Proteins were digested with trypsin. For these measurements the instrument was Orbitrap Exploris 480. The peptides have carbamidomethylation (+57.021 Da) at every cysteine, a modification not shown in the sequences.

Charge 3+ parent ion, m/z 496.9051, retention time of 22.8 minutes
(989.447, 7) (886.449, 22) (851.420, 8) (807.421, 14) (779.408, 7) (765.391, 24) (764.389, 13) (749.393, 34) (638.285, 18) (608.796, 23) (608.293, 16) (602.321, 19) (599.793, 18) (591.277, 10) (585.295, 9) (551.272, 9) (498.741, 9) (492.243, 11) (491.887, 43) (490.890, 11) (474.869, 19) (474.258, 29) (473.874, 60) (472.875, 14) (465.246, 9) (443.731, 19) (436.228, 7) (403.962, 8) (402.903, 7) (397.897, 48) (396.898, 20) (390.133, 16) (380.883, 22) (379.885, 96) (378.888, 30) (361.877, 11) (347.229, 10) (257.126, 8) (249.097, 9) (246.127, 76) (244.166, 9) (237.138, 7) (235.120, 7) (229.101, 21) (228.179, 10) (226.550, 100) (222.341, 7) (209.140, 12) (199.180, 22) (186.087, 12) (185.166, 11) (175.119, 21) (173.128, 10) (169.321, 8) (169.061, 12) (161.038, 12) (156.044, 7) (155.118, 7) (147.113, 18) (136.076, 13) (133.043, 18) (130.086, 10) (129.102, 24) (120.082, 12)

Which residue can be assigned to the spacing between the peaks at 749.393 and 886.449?
The match is histidine (H): gap 137.056, residue mass 137.059.

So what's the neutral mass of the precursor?
Neutral mass: 1487.693 Da; formula: (m/z − 1.00728) × 3.

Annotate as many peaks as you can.
175.119 (y1), 474.258 (y4), 602.321 (y5), 749.393 (y6), 886.449 (y7), 443.731 (y7++), 551.272 (y9++), 608.293 (y10++), 585.295 (y5-NH3), 498.741 (y8-H2O++), 599.793 (y10-NH3++), 133.043 (a1), 246.127 (a2), 490.890 (precursor-H2O+++), 120.082 (Imm-F), 608.796 (y10++ iso1)

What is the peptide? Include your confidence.
CINSQHFQVAER
Certainty: 0.99
Other possibilities: none close

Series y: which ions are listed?
y1, y4, y5, y6, y7, y9 and y10.

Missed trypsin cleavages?
Missed cleavages: none.